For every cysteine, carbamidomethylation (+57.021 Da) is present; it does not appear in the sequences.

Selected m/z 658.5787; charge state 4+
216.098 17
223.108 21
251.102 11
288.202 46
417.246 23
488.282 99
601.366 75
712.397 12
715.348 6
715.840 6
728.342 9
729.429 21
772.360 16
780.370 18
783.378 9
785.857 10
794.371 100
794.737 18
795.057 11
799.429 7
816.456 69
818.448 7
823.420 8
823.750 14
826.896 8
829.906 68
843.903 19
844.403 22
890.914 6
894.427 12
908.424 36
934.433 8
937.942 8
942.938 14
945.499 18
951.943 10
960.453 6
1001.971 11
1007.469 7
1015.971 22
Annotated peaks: 288.202 is y2 +IR, 417.246 is y3 +E, 488.282 is y4 +A, 601.366 is y5 +L, 729.429 is y6 +Q, 816.456 is y7 +S, 251.102 is b2 +YS, 794.371 is b7, 712.397 is y6-NH3, 799.429 is y7-NH3, 223.108 is a2, 216.098 is int. SQ
Candidate: YSSQLSQVQSLITNVESQLAEIR plus a calcium ion in place of two protons (+37.947 Da), site not determined
Reliability: 0.40

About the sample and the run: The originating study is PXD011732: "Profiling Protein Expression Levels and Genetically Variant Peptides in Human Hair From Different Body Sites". The sample was taken from Homo sapiens. Cleavage enzyme: trypsin. Which instrument and fragmentation? Q Exactive and HCD.